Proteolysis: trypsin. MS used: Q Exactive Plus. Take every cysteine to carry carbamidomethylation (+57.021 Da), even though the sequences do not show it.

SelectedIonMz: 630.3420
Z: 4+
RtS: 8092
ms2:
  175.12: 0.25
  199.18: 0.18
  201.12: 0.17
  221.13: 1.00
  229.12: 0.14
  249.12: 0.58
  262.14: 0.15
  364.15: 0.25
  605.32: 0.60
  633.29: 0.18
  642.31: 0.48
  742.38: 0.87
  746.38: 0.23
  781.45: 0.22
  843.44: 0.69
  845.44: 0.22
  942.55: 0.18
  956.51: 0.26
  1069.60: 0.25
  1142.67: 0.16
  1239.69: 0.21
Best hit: KM(ox)VEEIVKYEALLLTHETSIR
Conf.: 90%
Modified residues: oxidation on M2; Calculated mass: 2517.3513 Da; Neutral mass: 2517.339 Da; Order not fixed by the main ion series: K1-E5, K8-L12, E17-I20
Peak annotations:
ion	m/z
y1	175.12
internal SI	201.12
internal VE	229.12
internal YEA	364.15
y5	605.32
b5	633.29
y6	742.38
b6	746.38
y7	843.44
b7	845.44
y8	956.51
y9	1069.60